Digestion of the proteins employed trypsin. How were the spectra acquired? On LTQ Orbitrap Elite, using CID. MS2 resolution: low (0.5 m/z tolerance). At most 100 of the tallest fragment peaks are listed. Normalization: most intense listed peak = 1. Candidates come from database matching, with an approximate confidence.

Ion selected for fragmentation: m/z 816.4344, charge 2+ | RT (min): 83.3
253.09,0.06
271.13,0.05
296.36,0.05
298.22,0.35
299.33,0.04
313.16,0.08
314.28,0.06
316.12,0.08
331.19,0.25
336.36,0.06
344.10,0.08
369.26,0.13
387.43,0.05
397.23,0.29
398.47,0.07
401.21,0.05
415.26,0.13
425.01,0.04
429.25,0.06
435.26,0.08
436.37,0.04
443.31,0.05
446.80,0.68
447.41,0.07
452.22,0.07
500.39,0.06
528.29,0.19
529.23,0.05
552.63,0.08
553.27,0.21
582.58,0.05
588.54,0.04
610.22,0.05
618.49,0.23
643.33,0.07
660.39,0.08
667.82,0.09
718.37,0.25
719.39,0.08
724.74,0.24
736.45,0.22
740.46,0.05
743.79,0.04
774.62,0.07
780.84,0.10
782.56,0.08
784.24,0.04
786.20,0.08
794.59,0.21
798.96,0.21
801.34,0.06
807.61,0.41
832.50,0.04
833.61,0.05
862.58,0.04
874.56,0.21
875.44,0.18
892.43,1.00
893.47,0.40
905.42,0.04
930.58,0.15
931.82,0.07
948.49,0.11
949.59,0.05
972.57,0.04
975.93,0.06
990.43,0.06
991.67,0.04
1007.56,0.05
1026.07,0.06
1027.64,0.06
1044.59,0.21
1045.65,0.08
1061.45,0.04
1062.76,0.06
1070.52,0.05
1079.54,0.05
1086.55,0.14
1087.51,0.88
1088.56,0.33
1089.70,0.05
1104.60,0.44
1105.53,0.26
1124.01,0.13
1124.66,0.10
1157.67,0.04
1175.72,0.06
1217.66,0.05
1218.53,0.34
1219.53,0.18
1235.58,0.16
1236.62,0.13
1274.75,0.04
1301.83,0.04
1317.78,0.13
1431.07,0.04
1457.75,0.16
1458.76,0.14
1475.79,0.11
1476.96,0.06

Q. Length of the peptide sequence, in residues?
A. 14 amino acid residues.

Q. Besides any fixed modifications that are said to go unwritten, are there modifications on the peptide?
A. None.

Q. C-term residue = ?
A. It is arginine (R).

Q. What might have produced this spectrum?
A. AILVMPDTMSLERR (confidence 99%)

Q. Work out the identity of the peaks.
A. 298.22 b(3) | 313.16 y(2)-H2O | 331.19 y(2) | 369.26 a(4) | 397.23 b(4) | 443.31 y(3)-NH3 | 446.80 y(7)++ | 500.39 a(5) | 528.29 b(5) | 529.23 b(5) iso1 | 553.27 y(9)++ | 618.49 y(10)++ | 643.33 y(5)-NH3 | 660.39 y(5) | 667.82 y(11)++ | 740.46 b(7) | 780.84 y(13)++ | 807.61 parent-H2O++ | 892.43 y(7) | 893.47 y(7) iso1 | 972.57 b(9) | 990.43 y(8)-NH3 | 1007.56 y(8) | 1086.55 y(9)-H2O | 1087.51 y(9)-NH3 | 1088.56 y(9)-NH3 iso1 | 1104.60 y(9) | 1105.53 y(9) iso1 | 1218.53 y(10)-NH3 | 1219.53 y(10)-NH3 iso1 | 1235.58 y(10) | 1236.62 y(10) iso1 | 1457.75 b(13) | 1458.76 b(13) iso1

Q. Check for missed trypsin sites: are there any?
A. 1, located after R13.